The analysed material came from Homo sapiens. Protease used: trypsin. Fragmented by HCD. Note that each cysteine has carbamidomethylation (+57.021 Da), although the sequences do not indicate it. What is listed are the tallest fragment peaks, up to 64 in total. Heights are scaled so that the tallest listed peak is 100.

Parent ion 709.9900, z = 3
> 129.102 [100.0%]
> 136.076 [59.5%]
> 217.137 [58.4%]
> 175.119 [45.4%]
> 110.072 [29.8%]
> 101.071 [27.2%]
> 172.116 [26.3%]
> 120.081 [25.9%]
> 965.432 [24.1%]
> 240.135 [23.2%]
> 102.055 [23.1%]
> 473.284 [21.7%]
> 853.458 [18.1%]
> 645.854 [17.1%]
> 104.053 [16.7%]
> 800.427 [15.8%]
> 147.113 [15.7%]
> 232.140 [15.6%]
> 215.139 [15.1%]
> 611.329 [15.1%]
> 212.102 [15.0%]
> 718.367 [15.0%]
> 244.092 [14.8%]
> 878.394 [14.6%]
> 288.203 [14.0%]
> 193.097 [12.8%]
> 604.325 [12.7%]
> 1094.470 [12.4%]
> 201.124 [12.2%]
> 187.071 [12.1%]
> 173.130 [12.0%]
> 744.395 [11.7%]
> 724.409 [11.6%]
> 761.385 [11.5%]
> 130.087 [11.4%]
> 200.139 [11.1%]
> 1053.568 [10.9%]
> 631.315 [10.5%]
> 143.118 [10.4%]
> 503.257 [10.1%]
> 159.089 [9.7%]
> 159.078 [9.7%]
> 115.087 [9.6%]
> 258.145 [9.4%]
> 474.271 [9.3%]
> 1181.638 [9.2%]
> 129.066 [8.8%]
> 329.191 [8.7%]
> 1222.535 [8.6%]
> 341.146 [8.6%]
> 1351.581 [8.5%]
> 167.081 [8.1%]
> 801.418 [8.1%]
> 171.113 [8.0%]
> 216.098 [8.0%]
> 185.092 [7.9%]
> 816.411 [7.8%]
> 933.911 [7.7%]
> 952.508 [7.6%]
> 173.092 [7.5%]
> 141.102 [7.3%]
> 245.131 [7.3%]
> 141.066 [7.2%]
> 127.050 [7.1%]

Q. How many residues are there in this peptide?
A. It contains 17 residues.

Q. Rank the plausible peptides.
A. MIQFEKEQESCNMANIR
Confidence: 99%

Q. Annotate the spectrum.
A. 101.071 Imm-Q; 102.055 Imm-E; 104.053 Imm-M; 120.081 Imm-F; 175.119 y1; 217.137 a2; 245.131 b2; 288.203 y2; 473.284 y4; 604.325 y5; 718.367 y6; 878.394 y7; 933.911 y15-NH3^2; 965.432 y8; 1094.470 y9; 1222.535 y10; 1351.581 y11

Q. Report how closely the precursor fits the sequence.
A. m/z calculated: 709.9922. Resulting error: -3.1 ppm.